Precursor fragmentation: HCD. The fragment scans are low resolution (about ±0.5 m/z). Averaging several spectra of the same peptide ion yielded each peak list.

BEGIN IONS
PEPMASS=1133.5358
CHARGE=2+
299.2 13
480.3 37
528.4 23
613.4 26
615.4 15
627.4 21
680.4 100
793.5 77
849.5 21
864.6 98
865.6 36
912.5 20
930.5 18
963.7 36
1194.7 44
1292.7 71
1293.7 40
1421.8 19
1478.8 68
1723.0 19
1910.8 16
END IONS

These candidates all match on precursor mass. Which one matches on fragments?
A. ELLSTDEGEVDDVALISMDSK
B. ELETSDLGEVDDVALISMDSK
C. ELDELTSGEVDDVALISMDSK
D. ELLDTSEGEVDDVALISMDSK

A; ELLSTDEGEVDDVALISMDSK.

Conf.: 0.99
Fragment annotation:
y4: 480.3
y6: 680.4
y7: 793.5
y8: 864.6
y8 M+1: 865.6
y17++: 912.5
y9: 963.7
y12: 1292.7
y12 M+1: 1293.7
y13: 1421.8
y14: 1478.8
y16: 1723.0
y18: 1910.8